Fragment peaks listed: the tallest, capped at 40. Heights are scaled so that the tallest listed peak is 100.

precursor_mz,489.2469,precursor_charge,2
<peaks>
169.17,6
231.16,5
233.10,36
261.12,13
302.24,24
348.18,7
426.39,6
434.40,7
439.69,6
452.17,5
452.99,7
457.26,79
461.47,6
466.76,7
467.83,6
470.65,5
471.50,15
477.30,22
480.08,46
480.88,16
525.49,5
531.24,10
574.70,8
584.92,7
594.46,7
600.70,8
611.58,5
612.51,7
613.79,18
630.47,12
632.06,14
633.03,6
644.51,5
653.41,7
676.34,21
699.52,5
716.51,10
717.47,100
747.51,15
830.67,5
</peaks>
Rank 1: M[Oxidation]ISVNDFK[Label:13C(6)15N(2)] (confidence 0.99)
Chemical formula: C36[13C]6H68N8[15N]2O14S; Monoisotopic mass: 976.4779 Da; Share of listed intensity explained: 46%; Bonds covered: 4 of 7; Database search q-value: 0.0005; Residues whose order the peaks leave open: M1-I2, N5-D6, F7-K8
Peak annotations:
<peaks>
169.17,6 unassigned
231.16,5 unassigned
233.10,36 a2
261.12,13 b2
302.24,24 y2
348.18,7 b3
426.39,6 unassigned
434.40,7 unassigned
439.69,6 unassigned
452.17,5 unassigned
452.99,7 unassigned
457.26,79 unassigned
461.47,6 unassigned
466.76,7 unassigned
467.83,6 unassigned
470.65,5 unassigned
471.50,15 unassigned
477.30,22 unassigned
480.08,46 precursor-H2O²⁺
480.88,16 unassigned
525.49,5 unassigned
531.24,10 y4
574.70,8 unassigned
584.92,7 unassigned
594.46,7 unassigned
600.70,8 unassigned
611.58,5 unassigned
612.51,7 unassigned
613.79,18 unassigned
630.47,12 y5
632.06,14 unassigned
633.03,6 unassigned
644.51,5 unassigned
653.41,7 unassigned
676.34,21 b6
699.52,5 y6-H2O
716.51,10 unassigned
717.47,100 y6
747.51,15 unassigned
830.67,5 unassigned
</peaks>

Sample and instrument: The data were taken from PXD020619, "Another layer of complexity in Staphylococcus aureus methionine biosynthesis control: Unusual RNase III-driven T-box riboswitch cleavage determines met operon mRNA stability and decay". Sample: Staphylococcus aureus subsp. aureus str. Newman. The protease here was trypsin. Fragment ions were generated by CID. MS2 resolution: low (0.5 m/z tolerance).